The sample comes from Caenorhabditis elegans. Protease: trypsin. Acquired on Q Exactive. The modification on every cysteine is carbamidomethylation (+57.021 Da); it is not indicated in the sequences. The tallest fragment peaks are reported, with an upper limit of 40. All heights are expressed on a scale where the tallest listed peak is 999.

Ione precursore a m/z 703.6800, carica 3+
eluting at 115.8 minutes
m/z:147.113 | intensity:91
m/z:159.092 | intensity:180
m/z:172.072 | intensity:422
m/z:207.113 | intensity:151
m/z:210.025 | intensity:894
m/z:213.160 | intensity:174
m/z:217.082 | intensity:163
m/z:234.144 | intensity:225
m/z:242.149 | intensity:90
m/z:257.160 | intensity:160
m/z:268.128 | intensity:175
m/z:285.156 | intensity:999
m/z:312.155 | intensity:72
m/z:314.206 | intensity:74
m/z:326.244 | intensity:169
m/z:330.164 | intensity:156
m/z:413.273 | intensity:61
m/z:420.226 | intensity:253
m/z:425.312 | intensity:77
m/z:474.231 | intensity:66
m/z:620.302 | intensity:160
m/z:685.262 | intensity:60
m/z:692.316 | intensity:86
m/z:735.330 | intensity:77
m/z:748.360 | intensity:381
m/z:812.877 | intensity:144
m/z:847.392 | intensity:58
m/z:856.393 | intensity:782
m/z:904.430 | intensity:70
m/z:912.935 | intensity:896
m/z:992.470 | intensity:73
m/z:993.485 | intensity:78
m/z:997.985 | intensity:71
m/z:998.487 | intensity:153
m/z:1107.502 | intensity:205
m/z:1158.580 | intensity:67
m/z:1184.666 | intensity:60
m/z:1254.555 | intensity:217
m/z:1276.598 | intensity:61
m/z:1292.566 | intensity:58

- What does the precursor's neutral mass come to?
  Take the m/z, subtract 1.00728, multiply what remains by 3, and you get 2108.018 Da.

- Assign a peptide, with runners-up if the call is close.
  NGLISELQFDKEDAEWSK (99%)

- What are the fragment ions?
  b3 285.156, y15++ 912.935, y14++ 856.393, b2 172.072, y12++ 748.360, y3 420.226, y2 234.144, y10 1254.555, y9 1107.502, imm(W) 159.092, b3-NH3 268.128, int(SE) 217.082, a3 257.160, y5 620.302, int(ISE) 330.164, y17++ isotope 998.487, y13++ 812.877, y1 147.113, int(LQ) 242.149, y6 735.330, int(LIS) 314.206, y8 992.470, int(ISE-H2O) 312.155, y17++ 997.985, y15-NH3++ 904.430, y14-H2O++ 847.392

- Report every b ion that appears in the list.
  b2 and b3.

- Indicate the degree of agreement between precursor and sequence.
  The m/z calculates to 703.6760, so the error is +5.7 ppm.